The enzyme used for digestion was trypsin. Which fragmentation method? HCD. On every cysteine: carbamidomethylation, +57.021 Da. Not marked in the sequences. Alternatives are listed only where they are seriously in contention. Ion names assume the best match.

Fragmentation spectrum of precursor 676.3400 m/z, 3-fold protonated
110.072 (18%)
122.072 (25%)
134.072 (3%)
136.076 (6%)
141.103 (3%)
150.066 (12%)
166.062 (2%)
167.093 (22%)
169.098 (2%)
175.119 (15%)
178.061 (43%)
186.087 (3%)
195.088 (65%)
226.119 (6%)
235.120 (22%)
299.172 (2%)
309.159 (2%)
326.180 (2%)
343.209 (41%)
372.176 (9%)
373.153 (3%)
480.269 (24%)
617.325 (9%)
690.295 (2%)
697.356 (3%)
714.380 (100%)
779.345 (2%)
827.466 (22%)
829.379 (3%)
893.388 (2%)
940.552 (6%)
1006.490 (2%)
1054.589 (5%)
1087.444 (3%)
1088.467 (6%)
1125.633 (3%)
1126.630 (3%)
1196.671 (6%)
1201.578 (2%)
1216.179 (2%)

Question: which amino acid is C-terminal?
R (arginine).

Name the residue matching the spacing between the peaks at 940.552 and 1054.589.
It works out to 114.037, which fits asparagine (N) (residue mass 114.043).

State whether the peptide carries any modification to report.
Yes, it bears oxidation on M6.

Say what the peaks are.
175.12  y1
343.21  y3
480.27  y4
617.33  y5
714.38  y6
827.47  y7
940.55  y8
1054.59  y9
1125.63  y10
1196.67  y11
195.09  b2
326.18  y3-NH3
697.36  y6-NH3
167.09  a2
141.10  internal PA-CO
169.10  internal PA
186.09  internal AN
226.12  internal PAG
235.12  internal HP
299.17  internal ANI
372.18  internal PHH
373.15  internal PAGM[+15.9949]
110.07  Imm-H
136.08  Imm-Y
1126.63  y10 iso1

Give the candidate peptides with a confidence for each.
  GHPAGM[+15.9949]TYAANILPHHPAR: 99%

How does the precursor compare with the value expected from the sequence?
Calculation gives m/z 676.3391, hence an error of +1.3 ppm.

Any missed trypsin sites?
Count: 0.